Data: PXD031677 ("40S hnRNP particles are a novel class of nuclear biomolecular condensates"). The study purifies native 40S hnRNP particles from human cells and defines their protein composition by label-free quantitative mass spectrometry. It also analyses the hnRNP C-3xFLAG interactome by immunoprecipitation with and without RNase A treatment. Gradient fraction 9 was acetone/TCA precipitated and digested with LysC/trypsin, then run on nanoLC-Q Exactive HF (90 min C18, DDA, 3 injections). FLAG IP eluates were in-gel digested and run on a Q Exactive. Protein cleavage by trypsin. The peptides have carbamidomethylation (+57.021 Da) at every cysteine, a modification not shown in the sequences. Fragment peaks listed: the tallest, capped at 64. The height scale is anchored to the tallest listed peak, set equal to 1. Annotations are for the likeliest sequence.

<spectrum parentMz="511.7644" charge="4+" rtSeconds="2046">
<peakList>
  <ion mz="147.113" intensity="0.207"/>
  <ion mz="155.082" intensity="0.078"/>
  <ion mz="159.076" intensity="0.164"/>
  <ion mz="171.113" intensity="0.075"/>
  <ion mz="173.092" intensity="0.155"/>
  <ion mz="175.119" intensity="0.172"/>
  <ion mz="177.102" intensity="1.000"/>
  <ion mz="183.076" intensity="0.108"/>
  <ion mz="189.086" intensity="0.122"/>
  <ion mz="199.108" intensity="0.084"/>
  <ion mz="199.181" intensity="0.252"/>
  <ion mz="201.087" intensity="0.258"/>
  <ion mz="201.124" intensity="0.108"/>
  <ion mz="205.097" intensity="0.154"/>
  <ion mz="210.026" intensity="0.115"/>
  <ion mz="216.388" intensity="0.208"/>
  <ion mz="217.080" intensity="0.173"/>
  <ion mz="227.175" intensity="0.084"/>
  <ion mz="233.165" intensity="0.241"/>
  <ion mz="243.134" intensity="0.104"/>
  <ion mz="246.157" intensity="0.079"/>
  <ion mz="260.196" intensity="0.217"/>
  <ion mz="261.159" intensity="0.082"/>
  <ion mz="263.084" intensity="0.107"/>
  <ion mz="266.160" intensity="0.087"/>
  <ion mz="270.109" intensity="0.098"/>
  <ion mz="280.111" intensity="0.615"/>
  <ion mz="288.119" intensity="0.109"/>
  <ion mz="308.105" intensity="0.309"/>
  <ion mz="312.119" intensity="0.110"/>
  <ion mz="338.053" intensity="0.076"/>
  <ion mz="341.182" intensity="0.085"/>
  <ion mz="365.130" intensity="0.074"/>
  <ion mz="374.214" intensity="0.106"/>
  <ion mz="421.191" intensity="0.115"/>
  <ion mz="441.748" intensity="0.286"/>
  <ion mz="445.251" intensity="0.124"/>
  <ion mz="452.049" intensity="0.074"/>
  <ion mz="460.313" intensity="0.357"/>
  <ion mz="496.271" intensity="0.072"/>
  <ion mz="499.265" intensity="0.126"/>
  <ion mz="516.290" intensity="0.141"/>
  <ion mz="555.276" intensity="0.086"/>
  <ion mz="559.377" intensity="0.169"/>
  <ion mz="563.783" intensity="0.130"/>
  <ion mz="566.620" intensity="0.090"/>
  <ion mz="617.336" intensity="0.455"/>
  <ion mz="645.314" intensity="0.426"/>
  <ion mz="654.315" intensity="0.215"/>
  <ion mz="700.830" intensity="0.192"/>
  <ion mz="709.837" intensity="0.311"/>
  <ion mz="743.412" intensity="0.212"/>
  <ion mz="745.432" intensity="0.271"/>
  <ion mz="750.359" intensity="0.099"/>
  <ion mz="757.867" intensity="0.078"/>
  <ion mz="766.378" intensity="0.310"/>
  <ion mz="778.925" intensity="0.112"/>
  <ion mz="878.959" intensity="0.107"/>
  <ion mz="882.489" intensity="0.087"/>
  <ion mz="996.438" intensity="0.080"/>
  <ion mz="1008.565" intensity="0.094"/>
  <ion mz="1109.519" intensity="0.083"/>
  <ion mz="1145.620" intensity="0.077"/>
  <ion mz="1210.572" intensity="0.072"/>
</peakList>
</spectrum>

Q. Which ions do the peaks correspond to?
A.
- y1 +K, 147.113
- y2 +L, 260.196
- y4 +SL, 460.313
- y5 +V, 559.377
- y10, 1008.565
- y11 +H, 1145.620
- y14++ +PDK, 743.412
- y15++ +A, 778.925
- y17++ +AE, 878.959
- b2 +AS, 159.076
- b3 +E, 288.119
- y10-NH3++, 496.271
- b3-H2O, 270.109

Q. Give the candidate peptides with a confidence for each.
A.
1) ASEAEAPDKHGSASFVSLLK (confidence 0.99)
Probable second peptide in the scan: GFCFLEYEDHKTAAQAR, charge 4, m/z 511.49; its peaks: y1 175.119, b2 205.097, y2 246.157, b3 365.130, y3 374.214, y4 445.251, y5 516.290, y6 617.336, y7 745.432, y8 882.489